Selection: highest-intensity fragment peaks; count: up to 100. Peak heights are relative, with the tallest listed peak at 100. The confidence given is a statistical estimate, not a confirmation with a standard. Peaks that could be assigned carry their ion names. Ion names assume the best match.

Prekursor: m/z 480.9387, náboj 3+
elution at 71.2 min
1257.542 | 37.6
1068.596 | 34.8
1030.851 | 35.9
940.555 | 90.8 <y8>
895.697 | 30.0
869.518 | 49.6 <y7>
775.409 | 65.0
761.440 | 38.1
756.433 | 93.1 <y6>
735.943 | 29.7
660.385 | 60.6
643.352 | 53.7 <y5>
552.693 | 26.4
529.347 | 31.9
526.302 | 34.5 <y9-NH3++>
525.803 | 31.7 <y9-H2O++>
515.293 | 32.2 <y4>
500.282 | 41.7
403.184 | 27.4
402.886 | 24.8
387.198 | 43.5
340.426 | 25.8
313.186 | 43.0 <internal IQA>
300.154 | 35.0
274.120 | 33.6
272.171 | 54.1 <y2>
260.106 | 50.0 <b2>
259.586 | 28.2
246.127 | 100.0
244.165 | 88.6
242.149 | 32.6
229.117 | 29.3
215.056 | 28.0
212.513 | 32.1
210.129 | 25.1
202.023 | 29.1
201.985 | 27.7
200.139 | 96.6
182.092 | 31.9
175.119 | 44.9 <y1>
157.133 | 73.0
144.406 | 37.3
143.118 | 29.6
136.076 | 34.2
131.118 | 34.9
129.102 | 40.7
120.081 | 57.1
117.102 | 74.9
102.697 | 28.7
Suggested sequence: VC[Carbamidomethyl]IQAILQDKPR
Conf.: 99%
Formula: C62H109N19O18S; Monoisotopic mass: 1439.7919 Da; Precursor error: +1.7 ppm; Intensity explained: 27%; Bond coverage: 8 of 11; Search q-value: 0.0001; Precursor neutral mass: 1439.794 Da

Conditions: The biological material was derived from Sparus aurata. The sample: material: liver; trial: net handling; time: 45 days. Enzyme: trypsin. Instrument: Q Exactive.